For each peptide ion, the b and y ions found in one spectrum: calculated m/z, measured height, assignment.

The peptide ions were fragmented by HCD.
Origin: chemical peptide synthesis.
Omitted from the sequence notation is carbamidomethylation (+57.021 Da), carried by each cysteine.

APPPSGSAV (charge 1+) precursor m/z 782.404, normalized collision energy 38
614.3144, 1.00 <y7>
169.0972, 0.38 <b2>
711.3672, 0.28 <y8>
517.2617, 0.26 <y6>
266.1499, 0.12 <b3>
189.1234, 0.02 <y2>
594.2882, 0.02 <b7>
363.2027, 0.02 <b4>
420.2089, 0.02 <y5>
333.1768, 0.02 <y4>
665.3253, 0.01 <b8>
507.2562, 0.01 <b6>
450.2347, 0.01 <b5>
118.0863, 0.01 <y1>

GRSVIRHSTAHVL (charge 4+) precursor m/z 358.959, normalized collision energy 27
533.2993, 1.00 <b10++>
601.8287, 0.31 <b11++>
401.5549, 0.20 <b11+++>
335.2114, 0.14 <b6++>
132.1019, 0.13 <y1>
403.7408, 0.13 <b7++>
497.7807, 0.11 <b9++>
269.4963, 0.07 <b7+++>
231.1703, 0.06 <y2>
439.2664, 0.06 <y4>
400.2303, 0.04 <b4>
669.4155, 0.03 <b6>
517.2987, 0.03 <y9++>
301.1619, 0.03 <b3>
214.1299, 0.02 <b2>
540.3140, 0.02 <y5>
368.2292, 0.02 <y3>
434.5777, 0.02 <b12+++>
447.2568, 0.02 <b8++>
460.7567, 0.02 <y8++>
513.3143, 0.02 <b5>
298.5070, 0.01 <b8+++>
314.1767, 0.01 <y6++>
355.8686, 0.01 <b10+++>
332.1895, 0.01 <b9+++>
270.6606, 0.01 <y5++>

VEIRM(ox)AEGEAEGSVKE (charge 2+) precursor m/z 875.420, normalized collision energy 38
276.1554, 1.00 <y2>
229.1183, 0.22 <b2>
1031.4827, 0.21 <b9>
845.4186, 0.15 <b7>
519.2773, 0.13 <y5>
1102.5198, 0.12 <b10>
498.3035, 0.11 <b4>
516.2449, 0.11 <b9++>
375.2238, 0.11 <y3>
1375.6158, 0.09 <b13>
551.7635, 0.07 <b10++>
902.4400, 0.06 <b8>
1231.5624, 0.06 <b11>
716.3760, 0.04 <b6>
451.7237, 0.04 <b8++>
1288.5837, 0.04 <b12>
462.2558, 0.04 <y4>
719.3570, 0.04 <y7>
648.3199, 0.03 <y6>
905.4211, 0.03 <y9>
1105.5007, 0.03 <y11>
148.0604, 0.03 <y1>
1474.6842, 0.02 <b14>
645.3389, 0.02 <b5>
616.2848, 0.02 <b11++>
342.2024, 0.02 <b3>
761.3643, 0.02 <y14++>
1034.4636, 0.02 <y10>
848.3996, 0.01 <y8>